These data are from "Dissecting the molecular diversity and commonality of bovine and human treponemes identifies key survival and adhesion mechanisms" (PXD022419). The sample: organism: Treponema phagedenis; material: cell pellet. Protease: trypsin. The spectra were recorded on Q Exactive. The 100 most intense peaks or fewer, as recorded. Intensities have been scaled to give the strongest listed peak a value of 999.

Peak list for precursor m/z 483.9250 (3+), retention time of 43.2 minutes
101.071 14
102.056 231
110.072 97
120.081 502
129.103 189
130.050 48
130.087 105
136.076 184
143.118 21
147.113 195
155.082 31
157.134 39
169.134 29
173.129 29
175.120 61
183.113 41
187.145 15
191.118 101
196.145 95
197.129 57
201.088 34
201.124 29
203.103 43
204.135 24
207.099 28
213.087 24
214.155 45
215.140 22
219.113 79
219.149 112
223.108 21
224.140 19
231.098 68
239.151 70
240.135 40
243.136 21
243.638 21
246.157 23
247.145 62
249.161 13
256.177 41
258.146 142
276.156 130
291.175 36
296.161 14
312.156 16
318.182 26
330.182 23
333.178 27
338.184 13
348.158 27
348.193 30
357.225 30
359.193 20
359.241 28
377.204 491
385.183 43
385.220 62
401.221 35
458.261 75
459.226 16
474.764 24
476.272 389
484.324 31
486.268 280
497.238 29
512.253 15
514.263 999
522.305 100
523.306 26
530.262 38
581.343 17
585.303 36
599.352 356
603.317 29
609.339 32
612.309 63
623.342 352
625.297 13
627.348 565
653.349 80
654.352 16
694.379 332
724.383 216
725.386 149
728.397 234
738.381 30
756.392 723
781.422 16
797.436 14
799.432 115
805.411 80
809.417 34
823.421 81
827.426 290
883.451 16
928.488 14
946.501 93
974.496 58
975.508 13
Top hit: VREELEAFVTEK (0.99)
Modified residues: none
Error: +1.4 ppm
Intensity explained: 81%
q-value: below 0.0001
Protein: Uncharacterized protein (FUT82_04485, A0A0B7GW31)
Position in protein: 41-52
Residues the ladder does not order: V1-R2
Annotation: imm. E 102.056, imm. F 120.081, y1-H2O 129.103, y1-NH3 130.087, y1 147.113, internal-VT-CO 173.129, internal-VT-H2O 183.113, internal-AF-CO 191.118, internal-EA 201.088, internal-VT 201.124, internal-TE-CO 203.103, internal-TE-H2O 213.087, internal-EL-CO 215.140, internal-AF 219.113, internal-FV-CO 219.149, internal-TE 231.098, b2-NH3 239.151, internal-EL 243.136, internal-FV 247.145, b2 256.177, y2-H2O 258.146, y2 276.156, internal-AFV 318.182, internal-FVT-H2O 330.182, internal-EAF 348.158, internal-FVT 348.193, a3 357.225, y3-H2O 359.193, y3 377.204, b3 385.220, y4-H2O 458.261, y4 476.272, a4 486.268, b4-NH3 497.238, b4 514.263, a5 599.352, b5-H2O 609.339, y5 623.342, b5 627.348, y6 694.379, precursor^2 725.386, a6 728.397, b6-H2O 738.381, b6 756.392, a7 799.432, y7-H2O 805.411, b7-H2O 809.417, y7 823.421, b7 827.426, a8 946.501, b8 974.496, b8 M+1 975.508
Looks chimeric with: QIAMYLAR (2+), giving y1 175.120, y2 246.157, y3 359.241, y4 522.305, y5 653.349, y6 724.383